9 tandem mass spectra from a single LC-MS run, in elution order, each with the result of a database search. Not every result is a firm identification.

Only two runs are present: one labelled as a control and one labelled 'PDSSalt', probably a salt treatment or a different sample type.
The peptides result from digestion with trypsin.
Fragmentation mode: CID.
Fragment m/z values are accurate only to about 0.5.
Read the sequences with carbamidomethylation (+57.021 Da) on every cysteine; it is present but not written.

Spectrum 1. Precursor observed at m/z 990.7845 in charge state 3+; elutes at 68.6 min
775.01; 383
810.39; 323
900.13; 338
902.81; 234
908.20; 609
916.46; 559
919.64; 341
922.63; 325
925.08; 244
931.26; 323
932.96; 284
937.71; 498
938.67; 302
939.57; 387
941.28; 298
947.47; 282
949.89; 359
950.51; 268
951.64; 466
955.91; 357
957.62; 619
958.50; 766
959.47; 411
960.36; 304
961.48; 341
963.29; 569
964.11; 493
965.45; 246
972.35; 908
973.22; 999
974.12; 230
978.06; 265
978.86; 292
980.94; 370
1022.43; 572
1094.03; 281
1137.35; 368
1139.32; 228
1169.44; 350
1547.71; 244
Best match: QM(+15.99)EANQSGETSLESPLLEQDMLTDASK isolated at M+2 [about even, 60%]
Explained peaks:
y10	1137.35
y14	1547.71
b17^2	916.46
b18^2	980.94

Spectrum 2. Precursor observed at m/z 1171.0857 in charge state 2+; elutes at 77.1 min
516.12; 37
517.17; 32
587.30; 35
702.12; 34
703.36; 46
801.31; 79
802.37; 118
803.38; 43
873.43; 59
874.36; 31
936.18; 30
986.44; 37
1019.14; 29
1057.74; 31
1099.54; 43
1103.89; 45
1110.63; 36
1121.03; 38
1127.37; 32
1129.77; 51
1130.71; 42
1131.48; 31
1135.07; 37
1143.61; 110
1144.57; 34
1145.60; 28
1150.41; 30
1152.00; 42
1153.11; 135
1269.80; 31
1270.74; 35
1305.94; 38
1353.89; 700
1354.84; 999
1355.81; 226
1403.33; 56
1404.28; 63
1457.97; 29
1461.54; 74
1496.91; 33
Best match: YN(+0.98)AALSYTNQDLIASLNLNNK [about even, 45%]; alternatively YNAALSYTN(+0.98)QDLIASLNLNNK [less likely, 25%]; alternatively YNAALSYTNQ(+0.98)DLIASLNLNNK [less likely, 15%]
Positional isomers that this scan does not fully resolve.
Explained peaks (first sequence):
y7	802.37
y8	873.43
y9	986.44
y10	1099.54
b10	1127.37
b5-18	516.12
y7 isotope	803.38
y8 isotope	874.36

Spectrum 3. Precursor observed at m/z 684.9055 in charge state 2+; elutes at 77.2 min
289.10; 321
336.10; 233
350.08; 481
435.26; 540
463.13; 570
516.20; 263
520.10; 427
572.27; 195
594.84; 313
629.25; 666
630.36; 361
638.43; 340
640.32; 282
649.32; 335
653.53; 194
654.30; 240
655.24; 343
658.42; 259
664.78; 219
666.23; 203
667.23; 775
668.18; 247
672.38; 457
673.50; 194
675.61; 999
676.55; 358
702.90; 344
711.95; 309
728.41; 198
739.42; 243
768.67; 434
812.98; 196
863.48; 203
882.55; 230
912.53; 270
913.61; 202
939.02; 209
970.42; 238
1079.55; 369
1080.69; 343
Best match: no peptide assigned

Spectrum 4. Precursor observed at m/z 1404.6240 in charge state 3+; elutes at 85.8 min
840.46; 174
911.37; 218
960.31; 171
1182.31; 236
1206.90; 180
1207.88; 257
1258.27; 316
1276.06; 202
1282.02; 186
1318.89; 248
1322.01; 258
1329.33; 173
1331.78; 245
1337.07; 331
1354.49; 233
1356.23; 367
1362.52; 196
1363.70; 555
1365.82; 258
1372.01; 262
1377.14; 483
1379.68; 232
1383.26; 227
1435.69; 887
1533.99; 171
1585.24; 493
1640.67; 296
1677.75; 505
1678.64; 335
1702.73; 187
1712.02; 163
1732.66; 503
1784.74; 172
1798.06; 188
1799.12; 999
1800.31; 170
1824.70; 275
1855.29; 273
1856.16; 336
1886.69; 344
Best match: no peptide assigned

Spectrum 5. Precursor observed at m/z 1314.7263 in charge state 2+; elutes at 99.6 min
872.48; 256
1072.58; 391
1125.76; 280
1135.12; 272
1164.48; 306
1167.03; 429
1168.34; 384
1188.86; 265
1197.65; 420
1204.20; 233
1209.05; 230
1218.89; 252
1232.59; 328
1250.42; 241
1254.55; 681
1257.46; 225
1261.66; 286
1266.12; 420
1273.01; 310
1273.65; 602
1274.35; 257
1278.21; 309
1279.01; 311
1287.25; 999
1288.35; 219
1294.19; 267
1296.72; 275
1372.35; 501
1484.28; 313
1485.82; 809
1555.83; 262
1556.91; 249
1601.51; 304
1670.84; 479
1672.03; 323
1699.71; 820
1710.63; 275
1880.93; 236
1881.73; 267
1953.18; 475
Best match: AYVTLQAPLSVSPDIFPIGAILGER isolated at M+1 [less likely, 25%]; alternatively LQVRDVLNWSYGAVVGAIRDAVAR [less likely, 15%]
Another sequence also explains some of the peaks.
Explained peaks (first sequence):
y10	1072.58
y16	1670.84
y18	1880.93
y23^2	1197.65
y24^2	1279.01
b15	1555.83
b11-18	1125.76
b15 isotope	1556.91
y16 isotope	1672.03

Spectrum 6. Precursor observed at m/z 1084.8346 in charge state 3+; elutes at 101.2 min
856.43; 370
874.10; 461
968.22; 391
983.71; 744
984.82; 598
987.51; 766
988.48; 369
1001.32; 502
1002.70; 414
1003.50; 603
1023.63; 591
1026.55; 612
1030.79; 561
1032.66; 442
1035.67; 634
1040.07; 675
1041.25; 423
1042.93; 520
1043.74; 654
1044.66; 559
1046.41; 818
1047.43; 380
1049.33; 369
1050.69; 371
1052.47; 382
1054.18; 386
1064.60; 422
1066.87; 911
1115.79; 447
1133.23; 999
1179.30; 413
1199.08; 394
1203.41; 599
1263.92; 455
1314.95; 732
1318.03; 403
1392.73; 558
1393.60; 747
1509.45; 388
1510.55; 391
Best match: DGDPAKVPDFVEGMVYSATEGVMMTGVYASK isolated at M+1 [more likely than not, 80%]
Explained peaks:
y8	856.43
y9	987.51
y22^2	1179.30
b22^2	1133.23
b24^2	1263.92
b25^2	1314.95
b27^2	1392.73
y9 isotope	988.48

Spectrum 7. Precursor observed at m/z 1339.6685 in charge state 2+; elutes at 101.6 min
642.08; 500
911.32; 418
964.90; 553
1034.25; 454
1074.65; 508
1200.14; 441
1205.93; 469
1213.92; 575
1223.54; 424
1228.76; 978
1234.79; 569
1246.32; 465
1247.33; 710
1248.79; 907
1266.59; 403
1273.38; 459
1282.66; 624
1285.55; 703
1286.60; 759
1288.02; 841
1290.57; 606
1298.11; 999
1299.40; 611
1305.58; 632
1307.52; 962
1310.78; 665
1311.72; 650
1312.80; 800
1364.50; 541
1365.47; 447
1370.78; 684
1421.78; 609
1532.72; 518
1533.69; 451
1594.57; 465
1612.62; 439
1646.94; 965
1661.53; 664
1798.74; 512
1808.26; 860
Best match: no confident match

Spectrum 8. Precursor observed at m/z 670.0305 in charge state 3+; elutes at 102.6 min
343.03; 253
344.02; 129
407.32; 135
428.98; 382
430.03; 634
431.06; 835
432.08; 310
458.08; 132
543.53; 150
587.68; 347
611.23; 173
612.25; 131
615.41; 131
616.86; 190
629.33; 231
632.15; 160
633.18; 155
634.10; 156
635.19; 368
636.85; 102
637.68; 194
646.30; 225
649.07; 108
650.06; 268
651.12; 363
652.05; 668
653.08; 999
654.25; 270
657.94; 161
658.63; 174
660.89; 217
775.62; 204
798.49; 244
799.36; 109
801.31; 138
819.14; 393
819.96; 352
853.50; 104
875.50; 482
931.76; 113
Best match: SGLLSPLIAEDIYEVIM(+15.99)K isolated at M+1 [more likely than not, 70%]
Explained peaks:
y3	407.32
y5	635.19
y6	798.49
y13^2	775.62
y14^2	819.14
y15^2	875.50
b5	458.08
b15^2	801.31
y6 isotope	799.36

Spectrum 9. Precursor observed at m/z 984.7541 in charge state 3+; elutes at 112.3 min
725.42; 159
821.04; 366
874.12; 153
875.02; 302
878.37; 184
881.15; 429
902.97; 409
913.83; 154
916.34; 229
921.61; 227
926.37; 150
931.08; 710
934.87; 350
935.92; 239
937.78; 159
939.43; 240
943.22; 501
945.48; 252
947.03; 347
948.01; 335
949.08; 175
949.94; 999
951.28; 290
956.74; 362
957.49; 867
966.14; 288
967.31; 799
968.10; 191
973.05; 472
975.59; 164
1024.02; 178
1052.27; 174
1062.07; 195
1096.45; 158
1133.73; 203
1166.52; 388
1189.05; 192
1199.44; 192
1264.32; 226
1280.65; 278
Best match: unassigned